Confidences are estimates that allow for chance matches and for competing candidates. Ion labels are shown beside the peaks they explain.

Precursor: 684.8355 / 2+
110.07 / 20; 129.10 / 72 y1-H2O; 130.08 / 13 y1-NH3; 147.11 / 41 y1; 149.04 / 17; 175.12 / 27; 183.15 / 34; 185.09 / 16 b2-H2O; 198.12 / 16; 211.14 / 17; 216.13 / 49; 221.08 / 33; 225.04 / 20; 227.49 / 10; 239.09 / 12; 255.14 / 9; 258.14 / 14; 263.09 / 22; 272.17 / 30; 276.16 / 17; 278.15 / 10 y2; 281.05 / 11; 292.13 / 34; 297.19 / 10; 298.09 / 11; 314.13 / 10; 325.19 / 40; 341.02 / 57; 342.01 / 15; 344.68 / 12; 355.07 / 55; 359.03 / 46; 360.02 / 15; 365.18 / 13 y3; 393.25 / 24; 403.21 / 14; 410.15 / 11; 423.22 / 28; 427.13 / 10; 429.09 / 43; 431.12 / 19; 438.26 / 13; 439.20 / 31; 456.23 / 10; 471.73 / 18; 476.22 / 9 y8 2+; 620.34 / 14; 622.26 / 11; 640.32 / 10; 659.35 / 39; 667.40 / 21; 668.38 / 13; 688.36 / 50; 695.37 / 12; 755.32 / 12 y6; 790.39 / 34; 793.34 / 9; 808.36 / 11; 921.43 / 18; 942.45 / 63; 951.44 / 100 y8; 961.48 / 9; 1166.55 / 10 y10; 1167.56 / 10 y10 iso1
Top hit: TTSKPVQMMSMK, probable
Formula: C56H101N15O18S3; Precursor error: -3.4 ppm; Intensity explained: 20%; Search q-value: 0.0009; Source protein: Serpin B10 (SERPINB10, A5PJK0); Residues: 212-223; Species: Bos taurus; Observed mass: 1367.656 Da

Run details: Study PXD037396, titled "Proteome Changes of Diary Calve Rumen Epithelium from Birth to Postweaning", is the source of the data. Organism of origin: Bos taurus. The study follows how the rumen epithelium of dairy calves changes in protein make-up from birth to after weaning. Male Holstein calves were sampled at day 0, 30, 60 and 90 of age, five per age. Their rumen epithelium was profiled by label-free shotgun proteomics. Experimental condition: strain: Holstein; material: rumen epithelium. Peptides were produced with trypsin as the protease. Fragment spectra were generated by HCD and measured on Q Exactive HF.